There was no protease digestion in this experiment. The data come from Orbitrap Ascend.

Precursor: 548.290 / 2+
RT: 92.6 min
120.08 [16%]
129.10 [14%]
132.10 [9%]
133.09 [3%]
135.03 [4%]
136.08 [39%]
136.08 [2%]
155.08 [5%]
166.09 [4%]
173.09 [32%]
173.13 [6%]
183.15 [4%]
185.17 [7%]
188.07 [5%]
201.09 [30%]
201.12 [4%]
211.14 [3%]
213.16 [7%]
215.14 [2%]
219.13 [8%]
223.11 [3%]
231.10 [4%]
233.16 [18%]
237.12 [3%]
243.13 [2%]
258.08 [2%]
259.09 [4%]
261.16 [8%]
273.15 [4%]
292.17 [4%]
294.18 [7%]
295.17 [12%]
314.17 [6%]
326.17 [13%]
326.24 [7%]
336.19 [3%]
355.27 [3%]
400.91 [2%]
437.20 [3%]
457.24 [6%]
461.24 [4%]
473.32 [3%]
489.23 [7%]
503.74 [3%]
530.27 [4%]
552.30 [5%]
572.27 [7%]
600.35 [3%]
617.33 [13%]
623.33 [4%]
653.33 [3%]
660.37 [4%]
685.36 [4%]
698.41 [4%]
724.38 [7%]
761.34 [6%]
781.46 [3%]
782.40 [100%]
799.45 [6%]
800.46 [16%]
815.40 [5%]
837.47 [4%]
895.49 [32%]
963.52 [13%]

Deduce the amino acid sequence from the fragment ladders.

In neutral form, the 2+ precursor at m/z 548.290 has a mass of 1094.565 Da.

y series read C-terminus first; origin at water plus a proton (19.018):
y1 166.09: +147.07 = F
y2 294.18: +128.09 = K
y3 457.24: +163.06 = Y
y4 572.27: +115.03 = D
y5 685.36: +113.09 = L/I
y6 782.40: +97.04 = P
y7 895.49: +113.09 = L/I
End of the y ladder to MH+: 200.08 = a gap (could be A + E, in either order)

b series, N-terminal residue first, counted from a proton (1.007):
b2 201.09: +200.08 = a gap (could be A + E, in either order)
b3 314.17: +113.08 = L/I

Combined: <200.08>LPLDYKF. These steps give only the mass of each gap. Each L may be isoleucine.

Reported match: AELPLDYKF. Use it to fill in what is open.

AE accounts for the 200.08 gap (calc. 200.080).
Its calculated mass is 1094.565 Da, and the precursor gives 1094.565.

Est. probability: 99%
Assignments: Imm-F (120.08); Imm-Y (136.08); y1 (166.09); a2 (173.09); internal LP-CO (183.15); b2 (201.09); internal LP (211.14); internal EL-CO (215.14); internal EL (243.13); internal YK (292.17); y2 (294.18); b3 (314.17); internal PLD (326.17); y3 (457.24); internal PLDY (489.23); y4 (572.27); internal PLDYK (617.33); y5 (685.36); y6 (782.40); y7 (895.49)